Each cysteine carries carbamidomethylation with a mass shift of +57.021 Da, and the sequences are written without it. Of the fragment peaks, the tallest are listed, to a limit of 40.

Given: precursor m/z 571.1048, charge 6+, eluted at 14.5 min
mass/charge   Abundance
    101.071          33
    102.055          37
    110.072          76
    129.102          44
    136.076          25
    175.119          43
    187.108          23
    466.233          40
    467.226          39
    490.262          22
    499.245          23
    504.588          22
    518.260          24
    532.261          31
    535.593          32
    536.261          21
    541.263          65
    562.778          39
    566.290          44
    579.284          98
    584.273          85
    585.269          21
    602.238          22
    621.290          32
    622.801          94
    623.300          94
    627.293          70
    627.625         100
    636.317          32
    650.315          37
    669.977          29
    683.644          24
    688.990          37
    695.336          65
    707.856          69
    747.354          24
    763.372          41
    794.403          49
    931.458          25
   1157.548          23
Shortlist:
1. RQQLHGQEQGHHGQEEQGLSPEHVEVYER (99%)
Mods: none | Elemental formula: C143H217N49O50 | Calculated monoisotopic mass: 3420.5944 Da | Matched intensity: 77% | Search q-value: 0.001 | Protein: Protamine-2 (PRM2, P04554) | Species: Homo sapiens | Observed mass: 3420.585 Da | Residues whose order the peaks leave open: R1-H11, H12-G13, P21-E22, Y27-E28
Labelled peaks: Q immonium at 101.071; E immonium at 102.055; H immonium at 110.072; Y immonium at 136.076; y1+ at 175.119; y7++ at 466.233; y3+ at 467.226; b14+++ at 541.263; y4+ at 566.290; y9++ at 579.284; b15+++ at 584.273; y10++ at 622.801; y10++ 13C at 623.300; b16+++ at 627.293; b16+++ 13C at 627.625; b11++ at 650.315; b17+++ at 669.977; b18+++ at 688.990; y5+ at 695.336; y12++ at 707.856; b13++ at 747.354; y13-NH3++ at 763.372; y6+ at 794.403; y7+ at 931.458; y9+ at 1157.548

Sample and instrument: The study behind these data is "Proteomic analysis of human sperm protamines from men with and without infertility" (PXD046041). Taxonomy: Homo sapiens. The sample: material: sperm; extract: acid-extracted protamines, gel bands of protamine 1 and 2. Protease: trypsin. The mass spectrometer was Orbitrap Fusion Lumos.